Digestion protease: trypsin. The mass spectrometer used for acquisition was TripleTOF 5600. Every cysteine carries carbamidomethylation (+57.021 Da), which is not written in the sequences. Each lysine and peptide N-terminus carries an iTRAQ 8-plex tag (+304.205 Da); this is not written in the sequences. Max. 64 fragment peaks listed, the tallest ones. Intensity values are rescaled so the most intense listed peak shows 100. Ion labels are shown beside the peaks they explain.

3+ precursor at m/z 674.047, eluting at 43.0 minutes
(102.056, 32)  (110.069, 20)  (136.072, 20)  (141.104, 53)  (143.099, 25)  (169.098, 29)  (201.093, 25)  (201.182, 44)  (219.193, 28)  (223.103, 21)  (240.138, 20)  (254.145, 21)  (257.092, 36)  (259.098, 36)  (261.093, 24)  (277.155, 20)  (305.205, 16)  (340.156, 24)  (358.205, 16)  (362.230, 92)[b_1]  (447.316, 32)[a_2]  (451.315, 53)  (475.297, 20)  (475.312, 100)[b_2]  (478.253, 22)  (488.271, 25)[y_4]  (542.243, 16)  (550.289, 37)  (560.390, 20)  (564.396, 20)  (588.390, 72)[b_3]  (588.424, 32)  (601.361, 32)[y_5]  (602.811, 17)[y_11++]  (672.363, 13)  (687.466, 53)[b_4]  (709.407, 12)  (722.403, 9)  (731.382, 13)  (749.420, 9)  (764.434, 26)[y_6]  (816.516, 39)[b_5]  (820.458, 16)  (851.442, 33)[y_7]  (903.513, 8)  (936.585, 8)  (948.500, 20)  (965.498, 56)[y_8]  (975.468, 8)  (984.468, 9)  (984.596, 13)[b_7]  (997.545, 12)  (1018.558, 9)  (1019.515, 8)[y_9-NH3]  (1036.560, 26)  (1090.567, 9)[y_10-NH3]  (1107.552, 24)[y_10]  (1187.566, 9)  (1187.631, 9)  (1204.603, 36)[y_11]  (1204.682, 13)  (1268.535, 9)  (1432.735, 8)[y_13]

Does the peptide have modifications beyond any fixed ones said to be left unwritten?
No, nothing to report.

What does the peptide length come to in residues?
16 amino acid residues.

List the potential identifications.
GLLVEPAANSYLLAER
ID confidence: 99%
Competing matches: -